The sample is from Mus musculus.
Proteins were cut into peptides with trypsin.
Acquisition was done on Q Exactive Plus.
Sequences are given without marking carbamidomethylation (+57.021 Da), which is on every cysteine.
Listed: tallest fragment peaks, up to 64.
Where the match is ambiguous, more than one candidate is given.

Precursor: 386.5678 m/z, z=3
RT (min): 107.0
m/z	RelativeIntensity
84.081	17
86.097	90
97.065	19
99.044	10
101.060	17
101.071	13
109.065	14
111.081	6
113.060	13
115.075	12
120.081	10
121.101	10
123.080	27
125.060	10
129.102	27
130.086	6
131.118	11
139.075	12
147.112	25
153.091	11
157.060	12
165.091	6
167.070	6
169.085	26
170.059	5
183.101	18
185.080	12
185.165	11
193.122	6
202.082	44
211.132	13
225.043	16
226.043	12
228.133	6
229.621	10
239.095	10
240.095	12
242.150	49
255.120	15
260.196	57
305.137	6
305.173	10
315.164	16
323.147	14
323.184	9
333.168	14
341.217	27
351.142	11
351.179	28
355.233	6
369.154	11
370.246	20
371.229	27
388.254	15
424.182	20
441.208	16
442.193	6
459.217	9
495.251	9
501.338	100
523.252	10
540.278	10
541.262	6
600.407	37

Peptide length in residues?
Residues: 11.

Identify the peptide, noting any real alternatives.
  SNLGSVVLQLK, 99%

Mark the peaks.
84.08 is imm K-NH3, 86.10 is imm L/I, 101.07 is imm Q, 129.10 is y1-H2O, 130.09 is y1-NH3, 147.11 is y1, 202.08 is b2, 228.13 is int(NL), 242.15 is int(LQ), 260.20 is y2, 315.16 is b3, 341.22 is int(VLQ), 355.23 is int(LQL), 370.25 is y3-H2O, 371.23 is y3-NH3, 388.25 is y3, 441.21 is b5-H2O, 442.19 is b5-NH3, 459.22 is b5, 501.34 is y4, 540.28 is b6-H2O, 541.26 is b6-NH3, 600.41 is y5